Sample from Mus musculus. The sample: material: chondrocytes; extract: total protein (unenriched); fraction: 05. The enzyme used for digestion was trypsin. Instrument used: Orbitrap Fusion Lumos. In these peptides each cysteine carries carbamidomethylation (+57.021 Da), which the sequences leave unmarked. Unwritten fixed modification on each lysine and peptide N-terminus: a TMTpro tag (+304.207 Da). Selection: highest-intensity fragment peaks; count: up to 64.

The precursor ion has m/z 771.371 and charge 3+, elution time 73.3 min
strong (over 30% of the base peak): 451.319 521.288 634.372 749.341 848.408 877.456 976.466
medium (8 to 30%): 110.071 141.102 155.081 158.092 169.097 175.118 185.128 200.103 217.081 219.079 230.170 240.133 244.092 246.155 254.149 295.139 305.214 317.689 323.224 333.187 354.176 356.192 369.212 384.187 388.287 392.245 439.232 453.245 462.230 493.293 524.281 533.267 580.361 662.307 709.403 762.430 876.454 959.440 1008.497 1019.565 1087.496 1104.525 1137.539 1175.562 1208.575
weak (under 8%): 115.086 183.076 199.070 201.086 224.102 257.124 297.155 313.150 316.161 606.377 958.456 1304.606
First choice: SELQDMEAQQVSEAESAR [99%]
Elemental formula: C87[13C]7H155N25[15N]2O38S
Monoisotopic mass: 2311.0923 Da
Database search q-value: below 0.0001
Protein: Golgin subfamily A member 5 (Golga5, Q9QYE6)
Protein's organism: Mus musculus
Neutral mass: 2311.091 Da
Stretches of unproven order: none
Ion assignments:
y1 175.118
y2 246.155
y3 333.187
y4 462.230
y5 533.267
y6 662.307
y7 749.341
y8 848.408
y9 976.466
y10 1104.525
y11 1175.562
y12 1304.606
b1 392.245
b2 521.288
b3 634.372
b4 762.430
b5 877.456
b6 1008.497
b7 1137.539
b8 1208.575
y1-NH3 158.092
y3-NH3 316.161
y9-H2O 958.456
y9-NH3 959.440
y10-NH3 1087.496
a2 493.293
a3 606.377
internal EA-H2O 183.076
internal SE-H2O 199.070
internal AQ 200.103
internal EA 201.086
internal SE 217.081
internal QD 244.092
internal QQ 257.124
internal QQV 356.192
whole tag 305.214